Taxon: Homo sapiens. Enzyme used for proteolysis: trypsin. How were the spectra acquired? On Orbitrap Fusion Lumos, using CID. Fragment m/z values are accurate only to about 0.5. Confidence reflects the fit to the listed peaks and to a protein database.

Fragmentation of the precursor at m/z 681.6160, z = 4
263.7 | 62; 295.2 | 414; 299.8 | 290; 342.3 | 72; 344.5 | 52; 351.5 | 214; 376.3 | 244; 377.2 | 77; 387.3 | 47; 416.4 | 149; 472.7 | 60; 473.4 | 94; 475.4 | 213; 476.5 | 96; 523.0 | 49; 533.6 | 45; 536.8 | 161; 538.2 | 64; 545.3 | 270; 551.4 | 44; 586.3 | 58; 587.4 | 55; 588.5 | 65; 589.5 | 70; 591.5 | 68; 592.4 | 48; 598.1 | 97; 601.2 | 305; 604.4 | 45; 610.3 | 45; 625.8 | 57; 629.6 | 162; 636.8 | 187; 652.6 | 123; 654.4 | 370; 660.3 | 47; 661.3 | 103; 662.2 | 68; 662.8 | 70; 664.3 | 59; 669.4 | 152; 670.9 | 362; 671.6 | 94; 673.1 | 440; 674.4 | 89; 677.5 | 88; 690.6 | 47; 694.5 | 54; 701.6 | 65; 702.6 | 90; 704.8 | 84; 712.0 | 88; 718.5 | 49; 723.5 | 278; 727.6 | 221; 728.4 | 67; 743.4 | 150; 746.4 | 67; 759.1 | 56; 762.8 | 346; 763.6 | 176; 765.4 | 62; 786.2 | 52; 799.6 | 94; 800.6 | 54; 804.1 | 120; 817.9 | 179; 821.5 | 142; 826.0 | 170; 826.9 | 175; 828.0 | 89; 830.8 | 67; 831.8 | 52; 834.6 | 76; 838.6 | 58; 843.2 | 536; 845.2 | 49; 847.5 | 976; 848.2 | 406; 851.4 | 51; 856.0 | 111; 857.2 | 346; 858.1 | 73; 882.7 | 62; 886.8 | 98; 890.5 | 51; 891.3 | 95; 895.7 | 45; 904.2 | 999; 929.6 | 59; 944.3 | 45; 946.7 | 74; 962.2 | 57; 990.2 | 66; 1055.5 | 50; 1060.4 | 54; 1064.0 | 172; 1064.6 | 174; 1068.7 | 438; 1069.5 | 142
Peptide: [+229.1629]-RPDFAQQQAMQQLTFDGK[+229.1629]R
Confidence: secure, 99%
Also possible: none in contention
Modified residues: a TMT 6/10/11-plex tag on the N-terminus and a TMT 6/10/11-plex tag on K18; Formula: C113[13C]8H193N33[15N]2O34S; From protein: pre-mRNA 3' end processing protein WDR33 (WDR33, Q9C0J8); Location: 29-47; Residues whose order the peaks leave open: R1-D3, A5-Q6, A9-M10, Q11-L13, F15-D16, G17-R19
Annotation: {"295.2": "y3²⁺", "762.8": "y11²⁺", "601.2": "b8²⁺", "299.8": "b3²⁺", "636.8": "b9²⁺ or y14³⁺", "826.9": "y12²⁺", "1064.0": "y16²⁺", "536.8": "b7²⁺", "661.3": "y9²⁺", "886.8": "b13²⁺", "589.5": "y3", "990.2": "y15²⁺", "851.4": "y5", "890.5": "y13²⁺"}